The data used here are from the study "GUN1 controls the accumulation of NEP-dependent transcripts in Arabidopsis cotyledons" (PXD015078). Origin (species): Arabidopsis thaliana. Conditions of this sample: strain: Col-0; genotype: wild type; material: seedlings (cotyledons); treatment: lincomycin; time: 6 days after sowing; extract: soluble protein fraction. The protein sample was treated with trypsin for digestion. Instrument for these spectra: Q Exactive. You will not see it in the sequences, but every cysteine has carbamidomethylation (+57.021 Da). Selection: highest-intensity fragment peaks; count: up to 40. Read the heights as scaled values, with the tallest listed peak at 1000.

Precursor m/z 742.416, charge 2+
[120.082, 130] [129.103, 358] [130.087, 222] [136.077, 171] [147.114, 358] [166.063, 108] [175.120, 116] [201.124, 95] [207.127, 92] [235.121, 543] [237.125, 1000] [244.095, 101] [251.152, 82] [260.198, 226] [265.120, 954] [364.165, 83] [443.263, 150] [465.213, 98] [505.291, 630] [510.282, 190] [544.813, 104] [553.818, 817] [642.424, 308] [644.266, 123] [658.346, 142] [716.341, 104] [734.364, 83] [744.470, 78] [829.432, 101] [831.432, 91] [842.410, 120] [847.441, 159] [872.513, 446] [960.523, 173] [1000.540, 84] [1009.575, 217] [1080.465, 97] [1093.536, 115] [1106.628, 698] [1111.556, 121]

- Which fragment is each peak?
  147.114 → y1 +K
260.198 → y2 +L
642.424 → y6
872.513 → y8 +ET
1009.575 → y9 +H
505.291 → y9^2+
1106.628 → y10 +P
553.818 → y10^2+
265.120 → b2 +TY
842.410 → b7
1111.556 → b10 +PAT
129.103 → y1-H2O
130.087 → y1-NH3
544.813 → y10-H2O^2+
1093.536 → b10-H2O
237.125 → a2
207.127 → internal-PH-CO
235.121 → internal-PH
364.165 → internal-PHE
465.213 → internal-PHET
136.077 → immonium Y

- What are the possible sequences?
  TYLPHETPATLLK [99%]

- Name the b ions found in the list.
  b2, b7 and b10.

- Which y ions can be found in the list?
  y1, y2, y6, y8, y9 and y10.

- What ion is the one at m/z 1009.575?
  The ion y9 gives the peak at m/z 1009.575; it corresponds to the last 9 residues (HETPATLLK), charge 1+.